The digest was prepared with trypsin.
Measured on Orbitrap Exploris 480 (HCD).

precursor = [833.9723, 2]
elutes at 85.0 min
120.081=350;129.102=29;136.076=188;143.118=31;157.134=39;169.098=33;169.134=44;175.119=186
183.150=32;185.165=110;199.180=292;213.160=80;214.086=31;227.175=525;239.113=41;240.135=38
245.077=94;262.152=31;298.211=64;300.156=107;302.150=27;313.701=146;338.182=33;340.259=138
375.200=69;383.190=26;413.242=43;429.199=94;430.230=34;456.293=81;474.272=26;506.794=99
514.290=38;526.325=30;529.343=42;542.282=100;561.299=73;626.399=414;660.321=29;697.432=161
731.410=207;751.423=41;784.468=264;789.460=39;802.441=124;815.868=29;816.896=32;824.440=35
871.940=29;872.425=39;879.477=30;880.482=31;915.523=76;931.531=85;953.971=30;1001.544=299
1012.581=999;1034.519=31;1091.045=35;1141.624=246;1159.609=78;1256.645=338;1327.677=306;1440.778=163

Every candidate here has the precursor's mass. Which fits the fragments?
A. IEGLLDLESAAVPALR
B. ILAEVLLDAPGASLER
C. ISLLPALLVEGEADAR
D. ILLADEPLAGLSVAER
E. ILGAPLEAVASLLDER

D, ILLADEPLAGLSVAER. Matches among the b and y ions: 9 for A, 6 for B, 1 for C, 16 for D and 3 for E.

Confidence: near certain
What each peak is: 175.12 y1+, 199.18 a2+, 227.18 b2+, 245.08 int. DE, 298.21 int. LLA, 300.16 int. LAD, 340.26 b3+, 375.20 y3+, 413.24 int. LLAD, 429.20 int. LADE, 474.27 y4+, 506.79 y10++, 526.33 b5+, 561.30 y5+, 731.41 y7+, 802.44 y8+, 915.52 y9+, 1012.58 y10+, 1141.62 y11+, 1256.65 y12+, 1327.68 y13+, 1440.78 y14+